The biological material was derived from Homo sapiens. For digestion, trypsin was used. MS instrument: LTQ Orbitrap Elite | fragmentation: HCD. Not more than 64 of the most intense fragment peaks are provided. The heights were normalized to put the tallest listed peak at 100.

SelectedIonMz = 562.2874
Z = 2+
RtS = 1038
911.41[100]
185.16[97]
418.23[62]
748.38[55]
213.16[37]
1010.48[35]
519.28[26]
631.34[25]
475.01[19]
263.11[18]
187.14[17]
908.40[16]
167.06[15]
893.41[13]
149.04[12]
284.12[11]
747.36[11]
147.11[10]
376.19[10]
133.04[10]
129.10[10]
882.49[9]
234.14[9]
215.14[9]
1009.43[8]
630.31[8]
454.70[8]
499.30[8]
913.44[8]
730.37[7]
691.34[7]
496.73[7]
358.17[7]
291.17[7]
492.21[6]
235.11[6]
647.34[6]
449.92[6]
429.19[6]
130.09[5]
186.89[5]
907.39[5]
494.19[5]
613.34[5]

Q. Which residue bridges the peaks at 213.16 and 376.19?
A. Gap of 163.03 observed, consistent with residue mass 163.03 for methionine (M) with dioxidation.

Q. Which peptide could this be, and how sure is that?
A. IVM(diox)TQTPSSK
Estimated confidence: good, 90%
Other contenders: -

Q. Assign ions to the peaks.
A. 147.11 y1 | 234.14 y2 | 418.23 y4 | 519.28 y5 | 647.34 y6 | 748.38 y7 | 911.41 y8 | 1010.48 y9 | 213.16 b2 | 376.19 b3 | 129.10 y1-H2O | 130.09 y1-NH3 | 630.31 y6-NH3 | 730.37 y7-H2O | 893.41 y8-H2O | 496.73 y9-H2O++ | 185.16 a2 | 235.11 VM(diox)-CO internal | 263.11 VM(diox) internal | 492.21 VM(diox)TQ internal | 494.19 M(diox)TQT internal

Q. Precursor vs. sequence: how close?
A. The error is +1.0 ppm relative to the theoretical m/z of 562.2868.